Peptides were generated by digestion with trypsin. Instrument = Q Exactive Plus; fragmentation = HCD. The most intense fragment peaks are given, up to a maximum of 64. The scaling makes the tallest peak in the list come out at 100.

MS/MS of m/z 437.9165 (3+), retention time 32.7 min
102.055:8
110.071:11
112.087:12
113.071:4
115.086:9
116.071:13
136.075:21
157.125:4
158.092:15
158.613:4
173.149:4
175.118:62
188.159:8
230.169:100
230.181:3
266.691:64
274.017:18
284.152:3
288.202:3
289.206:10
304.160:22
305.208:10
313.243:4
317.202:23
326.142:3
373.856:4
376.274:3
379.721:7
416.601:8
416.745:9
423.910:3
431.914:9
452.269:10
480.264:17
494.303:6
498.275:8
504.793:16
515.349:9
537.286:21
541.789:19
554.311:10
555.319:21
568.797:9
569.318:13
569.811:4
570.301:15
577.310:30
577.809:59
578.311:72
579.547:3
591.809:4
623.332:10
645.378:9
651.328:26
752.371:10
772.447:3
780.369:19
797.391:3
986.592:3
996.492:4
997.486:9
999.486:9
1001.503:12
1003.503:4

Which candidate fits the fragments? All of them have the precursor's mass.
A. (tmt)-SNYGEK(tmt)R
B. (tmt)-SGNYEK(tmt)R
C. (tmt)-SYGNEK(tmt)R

Option C, (tmt)-SYGNEK(tmt)R. Count the b and y ions that match: 7 for A, 7 for B and 10 for C.

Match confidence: confident, 98%
Ions assigned:
m/z 175.118: y(1)
m/z 266.691: y(2)^2+
m/z 416.745: y(5)^2+
m/z 498.275: y(6)^2+
m/z 317.202: b(1)
m/z 480.264: b(2)
m/z 537.286: b(3)
m/z 651.328: b(4)
m/z 780.369: b(5)
m/z 569.318: b(6)^2+
m/z 158.092: y(1)-NH3
m/z 515.349: y(2)-NH3
m/z 379.721: y(4)-NH3^2+
m/z 289.206: a(1)
m/z 452.269: a(2)
m/z 623.332: a(4)
m/z 752.371: a(5)
m/z 431.914: p-H2O^3+
m/z 102.055: imm(E)
m/z 112.087: imm(R-NH3)
m/z 136.075: imm(Y)
m/z 230.169: tag ion